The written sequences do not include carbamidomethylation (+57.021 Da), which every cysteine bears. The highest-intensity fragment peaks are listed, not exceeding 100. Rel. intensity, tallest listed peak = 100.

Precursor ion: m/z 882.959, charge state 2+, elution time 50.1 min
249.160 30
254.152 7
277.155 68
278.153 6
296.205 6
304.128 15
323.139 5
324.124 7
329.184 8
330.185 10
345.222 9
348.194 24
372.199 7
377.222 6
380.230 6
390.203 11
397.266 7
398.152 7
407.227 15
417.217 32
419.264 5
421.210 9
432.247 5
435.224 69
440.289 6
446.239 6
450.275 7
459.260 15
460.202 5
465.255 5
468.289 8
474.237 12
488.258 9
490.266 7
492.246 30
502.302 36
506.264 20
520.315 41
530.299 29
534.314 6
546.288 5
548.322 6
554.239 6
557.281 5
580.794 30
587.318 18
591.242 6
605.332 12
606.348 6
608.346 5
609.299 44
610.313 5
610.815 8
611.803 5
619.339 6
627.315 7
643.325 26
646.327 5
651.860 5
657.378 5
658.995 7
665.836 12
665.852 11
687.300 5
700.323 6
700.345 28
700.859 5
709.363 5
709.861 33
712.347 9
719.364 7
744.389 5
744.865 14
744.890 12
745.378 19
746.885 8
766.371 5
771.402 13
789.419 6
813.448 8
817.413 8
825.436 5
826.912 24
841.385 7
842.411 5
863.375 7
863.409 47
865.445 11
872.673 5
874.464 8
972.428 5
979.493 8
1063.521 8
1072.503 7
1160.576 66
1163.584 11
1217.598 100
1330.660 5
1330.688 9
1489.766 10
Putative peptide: IYASIGPSIYGHEMVK (near certain, 99%)
Chemical formula: C81H125N19O23S
Theoretical neutral mass: 1763.8916 Da
Bond coverage: 12 of 15
Precursor neutral mass: 1763.903 Da
Stretches of unproven order: I1-Y2, M14-K16
Labelled peaks:
mz,ion
377.222,y3
506.264,y4
643.325,y5
700.345,y6
863.409,y7
1063.521,y9
1160.576,y10
580.794,y10^2+
1217.598,y11
609.299,y11^2+
1330.688,y12
665.852,y12^2+
709.363,y13^2+
744.890,y14^2+
277.155,b2
348.194,b3
435.224,b4
605.332,b6
789.419,b8
488.258,y4-H2O
700.859,y13-NH3^2+
817.413,y15-H2O^2+
330.185,b3-H2O
417.217,b4-H2O
530.299,b5-H2O
587.318,b6-H2O
771.402,b8-H2O
249.160,a2
407.227,a4
329.184,internal ASIG
398.152,internal HEM
421.210,internal SIYG

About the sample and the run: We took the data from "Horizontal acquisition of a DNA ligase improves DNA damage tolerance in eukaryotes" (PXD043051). Sample species: Adineta vaga. The sample: material: whole animal soluble protein extract. The proteins underwent trypsin digestion. Instrument = timsTOF Pro.